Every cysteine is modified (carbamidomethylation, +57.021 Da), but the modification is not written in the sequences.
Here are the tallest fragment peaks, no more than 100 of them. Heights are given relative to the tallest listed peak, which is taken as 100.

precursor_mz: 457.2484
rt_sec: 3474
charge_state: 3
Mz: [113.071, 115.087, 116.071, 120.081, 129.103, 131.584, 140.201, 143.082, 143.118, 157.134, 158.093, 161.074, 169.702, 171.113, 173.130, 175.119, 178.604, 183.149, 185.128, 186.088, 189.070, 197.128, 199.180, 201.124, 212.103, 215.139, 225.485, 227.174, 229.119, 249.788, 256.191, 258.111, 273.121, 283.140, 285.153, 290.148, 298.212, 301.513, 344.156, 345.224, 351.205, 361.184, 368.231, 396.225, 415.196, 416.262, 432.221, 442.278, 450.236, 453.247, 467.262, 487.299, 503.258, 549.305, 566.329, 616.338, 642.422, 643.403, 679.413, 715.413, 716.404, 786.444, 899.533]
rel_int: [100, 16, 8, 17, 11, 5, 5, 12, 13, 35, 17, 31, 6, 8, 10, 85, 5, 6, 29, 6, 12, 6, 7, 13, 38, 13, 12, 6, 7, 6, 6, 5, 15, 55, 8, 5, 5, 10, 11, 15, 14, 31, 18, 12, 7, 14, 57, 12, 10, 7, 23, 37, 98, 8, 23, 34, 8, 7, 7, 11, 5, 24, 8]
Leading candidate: GMPNAIAVLAAADR (confidence 99%)
Modifications: none
Calculated monoisotopic mass: 1368.7184 Da
Bond coverage: 10 of 13
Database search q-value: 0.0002
Protein: Fructose-1,6-bisphosphatase (glpX, A0ABY6IAY5)
Organism: Streptomyces peucetius
Order not fixed by the main ion series: G1-M2, P3-A5
Peak labels:
- y1-17, 158.093
- a2, 161.074
- y1, 175.119
- b2, 189.070
- internal AAD, 258.111
- y2-17, 273.121
- internal PNA, 283.140
- y2, 290.148
- y3-17, 344.156
- y3, 361.184
- internal PNAI, 396.225
- y4-17, 415.196
- y4, 432.221
- internal PNAIA, 467.262
- y5, 503.258
- internal PNAIAV, 566.329
- y6, 616.338
- y7, 715.413
- y8, 786.444
- y9, 899.533
Probably mixed in: ALLLTVNGVAAGLR, charge 3, m/z 456.62; its peaks: b2 185.128, b3 298.212, y3 345.224, y4 416.262, y5 487.299

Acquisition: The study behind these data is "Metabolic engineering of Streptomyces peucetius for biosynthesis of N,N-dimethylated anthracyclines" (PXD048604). Sample origin: Streptomyces peucetius subsp. caesius. The enzyme used for digestion was trypsin. The measurements used Q Exactive HF as the mass spectrometer and HCD for fragmentation.